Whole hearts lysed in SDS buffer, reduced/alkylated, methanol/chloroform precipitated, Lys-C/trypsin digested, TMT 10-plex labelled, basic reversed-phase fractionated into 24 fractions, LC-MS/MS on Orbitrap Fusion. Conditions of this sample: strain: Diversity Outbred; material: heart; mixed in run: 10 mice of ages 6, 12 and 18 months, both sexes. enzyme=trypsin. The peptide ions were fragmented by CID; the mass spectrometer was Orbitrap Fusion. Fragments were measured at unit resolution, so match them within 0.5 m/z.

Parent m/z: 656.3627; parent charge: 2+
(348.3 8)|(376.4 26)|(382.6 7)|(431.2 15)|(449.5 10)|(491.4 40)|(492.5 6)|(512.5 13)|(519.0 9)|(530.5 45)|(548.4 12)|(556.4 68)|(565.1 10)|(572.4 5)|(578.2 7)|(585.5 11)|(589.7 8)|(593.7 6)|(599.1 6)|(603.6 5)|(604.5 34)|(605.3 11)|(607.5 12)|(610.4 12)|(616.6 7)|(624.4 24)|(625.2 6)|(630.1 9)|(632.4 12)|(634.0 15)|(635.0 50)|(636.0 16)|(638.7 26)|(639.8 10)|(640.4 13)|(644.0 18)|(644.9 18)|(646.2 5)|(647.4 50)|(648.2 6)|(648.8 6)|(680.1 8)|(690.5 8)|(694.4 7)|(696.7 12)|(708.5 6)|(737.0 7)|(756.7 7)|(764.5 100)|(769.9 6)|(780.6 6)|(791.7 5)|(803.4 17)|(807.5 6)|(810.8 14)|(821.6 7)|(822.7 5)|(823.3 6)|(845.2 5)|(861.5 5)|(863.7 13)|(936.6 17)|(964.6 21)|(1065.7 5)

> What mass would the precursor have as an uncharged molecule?
The value is 1310.711 Da, the product of (m/z − 1.00728) and 2.

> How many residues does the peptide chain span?
9 residues in total.

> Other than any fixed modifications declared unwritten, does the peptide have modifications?
Yes, the peptide bears carbamidomethylation on C6 and a TMT 6/10/11-plex tag on K9.

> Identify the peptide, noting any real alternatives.
SIFTVC(cam)LDK(tmt)
Chance of being right: 99%

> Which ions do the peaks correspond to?
348.3  b3
376.4  y1
431.2  b4-H2O
449.5  b4
491.4  y2
492.5  y2 isotope
530.5  b5-H2O
548.4  b5
556.4  y7 2+
604.5  y3
605.3  y3 isotope
647.4  parent-H2O 2+
690.5  b6-H2O
708.5  b6
764.5  y4
803.4  b7-H2O
821.6  b7
863.7  y5
936.6  b8
964.6  y6

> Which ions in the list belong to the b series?
b3, b4, b5, b6, b7 and b8.

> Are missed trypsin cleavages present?
Zero missed sites.